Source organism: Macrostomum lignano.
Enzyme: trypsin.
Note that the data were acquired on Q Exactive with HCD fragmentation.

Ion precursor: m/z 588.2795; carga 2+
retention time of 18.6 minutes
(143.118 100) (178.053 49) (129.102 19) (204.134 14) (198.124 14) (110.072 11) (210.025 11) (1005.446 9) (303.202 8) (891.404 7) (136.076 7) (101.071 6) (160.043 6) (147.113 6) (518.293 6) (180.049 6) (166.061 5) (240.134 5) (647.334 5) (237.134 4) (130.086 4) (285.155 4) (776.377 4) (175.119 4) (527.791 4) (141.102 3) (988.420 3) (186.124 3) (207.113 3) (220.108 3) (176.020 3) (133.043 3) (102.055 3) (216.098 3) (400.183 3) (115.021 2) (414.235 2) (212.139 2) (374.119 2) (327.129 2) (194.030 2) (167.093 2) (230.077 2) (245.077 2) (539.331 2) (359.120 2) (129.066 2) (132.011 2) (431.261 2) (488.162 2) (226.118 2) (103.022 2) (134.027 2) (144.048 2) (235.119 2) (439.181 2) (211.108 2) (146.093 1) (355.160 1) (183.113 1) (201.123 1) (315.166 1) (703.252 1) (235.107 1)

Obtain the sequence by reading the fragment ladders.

A precursor at m/z 588.2795 with charge 2+ means a neutral mass of 1174.544 Da.

y ions in order from the C-terminus, measured from water plus a proton (19.018):
y1 147.113: +128.095 = K
y2 204.134: +57.021 = G
y3 303.202: +99.068 = V
y4 431.261: +128.059 = Q
y5 518.293: +87.032 = S
y6 647.334: +129.041 = E
y7 776.377: +129.043 = E
y8 891.404: +115.027 = D
y9 1005.446: +114.042 = N
The gap from the last y ion to the whole peptide (MH+) is 170.11, which corresponds to L/I with the terminal +57.02

The b series goes from the N-terminus, and its starting value is a proton (1.007):
b2 285.155: +284.148 = a gap that could be Q + R
b3 400.183: +115.028 = D

(+57.02)-INDEESQVGK, calculated mass 1174.547 Da, is the peptide that was matched. These steps cannot tell L from I.

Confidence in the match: 0.90
Assignments:
y1	147.113
y2	204.134
y3	303.202
y4	431.261
y5	518.293
y6	647.334
y7	776.377
y8	891.404
y9	1005.446
b2	285.155
b3	400.183
y1-H2O	129.102
y1-NH3	130.086
y2-H2O	186.124
y4-NH3	414.235
y6-H2O 2+	315.166
y9-NH3	988.420
a1	143.118
int. SQ	216.098
int. ND	230.077
int. DE	245.077
int. NDE	359.120
int. DEE	374.119
int. NDEE	488.162
imm. Q	101.071
imm. E	102.055